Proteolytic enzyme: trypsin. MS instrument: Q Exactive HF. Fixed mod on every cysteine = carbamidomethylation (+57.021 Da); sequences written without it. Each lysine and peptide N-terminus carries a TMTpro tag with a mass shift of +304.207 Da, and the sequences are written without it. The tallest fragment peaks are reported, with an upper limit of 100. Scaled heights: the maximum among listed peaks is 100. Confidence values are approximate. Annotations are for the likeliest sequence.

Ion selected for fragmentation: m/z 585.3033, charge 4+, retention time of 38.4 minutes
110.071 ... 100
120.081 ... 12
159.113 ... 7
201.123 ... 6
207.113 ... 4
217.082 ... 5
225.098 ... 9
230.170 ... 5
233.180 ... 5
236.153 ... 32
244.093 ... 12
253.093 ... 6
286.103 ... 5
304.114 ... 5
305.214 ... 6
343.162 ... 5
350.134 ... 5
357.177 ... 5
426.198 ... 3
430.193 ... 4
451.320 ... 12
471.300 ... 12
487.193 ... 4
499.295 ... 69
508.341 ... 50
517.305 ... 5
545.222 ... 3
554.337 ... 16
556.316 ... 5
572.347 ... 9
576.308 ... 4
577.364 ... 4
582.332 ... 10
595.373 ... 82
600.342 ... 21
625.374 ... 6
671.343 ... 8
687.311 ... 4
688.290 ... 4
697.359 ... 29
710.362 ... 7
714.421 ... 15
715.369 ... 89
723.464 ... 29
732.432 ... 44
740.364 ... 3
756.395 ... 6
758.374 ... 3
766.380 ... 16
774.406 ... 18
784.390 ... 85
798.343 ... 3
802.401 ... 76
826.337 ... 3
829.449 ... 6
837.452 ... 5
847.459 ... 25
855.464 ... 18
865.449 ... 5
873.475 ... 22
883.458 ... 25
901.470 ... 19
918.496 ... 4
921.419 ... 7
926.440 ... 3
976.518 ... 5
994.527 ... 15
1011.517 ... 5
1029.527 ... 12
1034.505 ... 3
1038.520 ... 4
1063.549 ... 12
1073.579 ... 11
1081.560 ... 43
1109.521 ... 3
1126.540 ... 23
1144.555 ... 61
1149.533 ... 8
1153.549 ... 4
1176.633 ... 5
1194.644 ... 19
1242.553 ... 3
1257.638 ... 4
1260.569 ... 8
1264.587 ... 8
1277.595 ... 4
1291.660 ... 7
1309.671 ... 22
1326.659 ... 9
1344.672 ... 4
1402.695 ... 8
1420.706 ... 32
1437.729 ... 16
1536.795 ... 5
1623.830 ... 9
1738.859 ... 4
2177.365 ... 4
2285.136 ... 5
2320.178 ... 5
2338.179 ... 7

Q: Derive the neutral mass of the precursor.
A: Result 2337.184 Da; calc: (m/z − 1.00728) × 4.

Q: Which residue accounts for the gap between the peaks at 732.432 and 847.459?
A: The two peaks differ by 115.027; this matches aspartate (D), residue mass 115.027.

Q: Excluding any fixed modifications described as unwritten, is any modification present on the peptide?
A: Modifications to report: none.

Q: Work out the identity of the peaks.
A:
- 110.071: Imm-H
- 715.369: b4
- 784.390: b5-H2O
- 595.373: y3
- 802.401: b5
- 499.295: b2
- 1144.555: b8
- 508.341: y2
- 732.432: y4
- 1081.560: y7
- 1420.706: y10-NH3
- 697.359: b4-H2O
- 883.458: b6-H2O
- 847.459: y5
- 1126.540: b8-H2O
- 1309.671: y9
- 873.475: a6
- 600.342: b3
- 1194.644: y8
- 901.470: b6
- 774.406: a5
- 1437.729: y10
- 994.527: y6
- 714.421: y4-H2O
- 451.320: y1
- 1063.549: y7-H2O
- 120.081: Imm-F
- 244.093: internal QD
- 1029.527: b7
- 471.300: a2
- 582.332: b3-H2O
- 225.098: internal HS
- 1623.830: y12
- 572.347: a3
- 1326.659: b10-H2O
- 2338.179: p
- 710.362: y10-H2O^2
- 1291.660: y9-H2O
- 201.123: internal IS
- 829.449: y5-H2O
- 305.214: tag ion
- 253.093: internal DH
- 1176.633: y8-H2O
- 350.134: internal SFD
- 286.103: internal TDS-H2O
- 976.518: y6-H2O
- 357.177: internal QDI
- 1536.795: y11
- 1011.517: b7-H2O
- 343.162: internal VQD
- 217.082: internal TD
- 304.114: internal TDS
- 1344.672: b10
- 577.364: y3-H2O
- 1257.638: b9
- 1738.859: y13
- 487.193: internal SFDH
- 430.193: internal DSVQ

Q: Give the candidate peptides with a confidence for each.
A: GHTDSVQDISFDHSGK
Confidence: 0.98

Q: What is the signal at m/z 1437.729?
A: For m/z 1437.729, the assignment is y10: the last 10 residues (QDISFDHSGK), charge 1+.